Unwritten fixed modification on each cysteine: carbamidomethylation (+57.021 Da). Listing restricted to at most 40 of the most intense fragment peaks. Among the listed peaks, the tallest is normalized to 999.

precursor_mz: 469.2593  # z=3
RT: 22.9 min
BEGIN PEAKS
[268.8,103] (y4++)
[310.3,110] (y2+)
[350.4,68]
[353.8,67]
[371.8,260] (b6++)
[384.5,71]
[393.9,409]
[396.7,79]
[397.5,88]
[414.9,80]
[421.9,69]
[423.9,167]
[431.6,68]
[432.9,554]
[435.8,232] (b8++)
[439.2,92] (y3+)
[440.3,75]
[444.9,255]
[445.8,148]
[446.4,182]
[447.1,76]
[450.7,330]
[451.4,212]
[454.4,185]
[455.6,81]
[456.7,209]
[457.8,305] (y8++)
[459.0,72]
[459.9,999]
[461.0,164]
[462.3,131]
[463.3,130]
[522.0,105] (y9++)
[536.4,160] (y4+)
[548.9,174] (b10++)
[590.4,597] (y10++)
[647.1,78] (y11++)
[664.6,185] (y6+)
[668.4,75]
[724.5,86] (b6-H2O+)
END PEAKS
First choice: ILHQHLGAPEER[+6.0201], confident
Modified residues: a heavy SILAC label on R12
Precursor error: -0.6 ppm
Bonds covered: 8 of 11
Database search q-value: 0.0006
Order not fixed by the main ion series: H5-L6, G7-A8, E11-R12

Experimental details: The origin of the sample is Mus musculus. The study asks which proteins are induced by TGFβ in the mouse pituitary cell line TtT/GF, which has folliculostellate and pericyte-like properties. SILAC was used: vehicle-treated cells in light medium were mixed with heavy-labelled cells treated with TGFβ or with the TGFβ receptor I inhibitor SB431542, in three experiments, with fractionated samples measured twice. Conditions of this sample: strain: TtT/GF; material: cultured cells; silac mix: vehicle (light) and SB431542 TGFβ receptor I inhibitor (heavy); fraction: fraction 24. Enzyme used for proteolysis: trypsin. Acquired on LTQ Orbitrap. Fragment m/z values are accurate only to about 0.5.